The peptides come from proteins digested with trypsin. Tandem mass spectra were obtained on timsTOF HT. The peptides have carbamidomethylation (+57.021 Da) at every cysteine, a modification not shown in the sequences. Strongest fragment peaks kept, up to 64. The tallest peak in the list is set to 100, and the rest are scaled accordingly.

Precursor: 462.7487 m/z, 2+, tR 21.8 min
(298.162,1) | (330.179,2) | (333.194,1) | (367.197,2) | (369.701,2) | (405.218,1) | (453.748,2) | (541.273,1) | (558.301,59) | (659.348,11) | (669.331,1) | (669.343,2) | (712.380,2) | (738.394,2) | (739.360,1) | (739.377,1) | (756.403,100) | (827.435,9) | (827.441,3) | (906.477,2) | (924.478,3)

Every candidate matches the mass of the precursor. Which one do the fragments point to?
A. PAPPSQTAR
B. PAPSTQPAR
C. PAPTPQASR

C (PAPTPQASR). For the b and y ions, the match counts are 4 for A, 4 for B and 6 for C.

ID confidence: near certain, 99%
Interpreted peaks:
* 756.403 = y(7)
* 558.301 = y(5)
* 659.348 = y(6)
* 827.435 = y(8)
* 738.394 = y(7)-H2O
* 369.701 = y(7)-H2O++
* 330.179 = y(6)++
* 367.197 = b(4)
* 453.748 = precursor-H2O++
* 541.273 = y(5)-NH3
* 739.377 = y(7)-NH3
* 405.218 = y(8)-H2O++